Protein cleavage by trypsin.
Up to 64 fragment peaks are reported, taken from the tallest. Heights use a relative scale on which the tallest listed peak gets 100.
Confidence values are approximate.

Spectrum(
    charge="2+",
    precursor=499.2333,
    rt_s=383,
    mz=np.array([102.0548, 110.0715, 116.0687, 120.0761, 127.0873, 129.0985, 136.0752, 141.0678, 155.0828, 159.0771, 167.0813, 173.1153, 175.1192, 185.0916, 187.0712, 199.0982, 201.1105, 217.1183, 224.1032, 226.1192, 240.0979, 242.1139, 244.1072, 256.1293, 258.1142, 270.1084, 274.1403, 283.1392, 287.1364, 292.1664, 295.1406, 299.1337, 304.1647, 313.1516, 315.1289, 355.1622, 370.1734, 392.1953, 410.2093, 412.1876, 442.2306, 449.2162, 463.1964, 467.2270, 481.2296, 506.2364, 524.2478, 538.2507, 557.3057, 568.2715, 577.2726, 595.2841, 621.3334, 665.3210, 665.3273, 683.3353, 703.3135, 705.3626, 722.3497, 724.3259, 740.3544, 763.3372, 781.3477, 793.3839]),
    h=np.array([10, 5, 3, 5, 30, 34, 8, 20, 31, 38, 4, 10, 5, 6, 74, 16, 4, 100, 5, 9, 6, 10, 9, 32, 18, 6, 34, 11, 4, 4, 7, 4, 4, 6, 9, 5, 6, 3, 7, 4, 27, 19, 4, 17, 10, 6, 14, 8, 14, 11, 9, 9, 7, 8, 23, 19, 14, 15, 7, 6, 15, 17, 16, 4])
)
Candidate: GEAGPSGPAGPT [99%]
Bonds covered: 7 of 11
Residues the ladder does not order: G1-E2, S6-G7, P8-A9, P11-T12
Ions assigned: [(217.1183, "y2"), (274.1403, "y3"), (442.2306, "y5"), (683.3353, "y8"), (740.3544, "y9"), (187.0712, "b2"), (315.1289, "b4"), (412.1876, "b5"), (724.3259, "b9"), (781.3477, "b10"), (102.0548, "y1-H2O"), (256.1293, "y3-H2O"), (568.2715, "y7-H2O"), (665.3273, "y8-H2O"), (722.3497, "y9-H2O"), (793.3839, "y10-H2O"), (240.0979, "b3-H2O"), (763.3372, "b10-H2O"), (159.0771, "a2"), (287.1364, "a4"), (127.0873, "internal GP-CO"), (155.0828, "internal GP"), (167.0813, "internal PS-H2O"), (185.0916, "internal PS"), (224.1032, "internal GPS-H2O"), (226.1192, "internal AGP"), (242.1139, "internal GPS"), (283.1392, "internal GPAG"), (299.1337, "internal GPSG"), (313.1516, "internal AGPS"), (355.1622, "internal EAGP"), (467.2270, "internal PSGPAG")]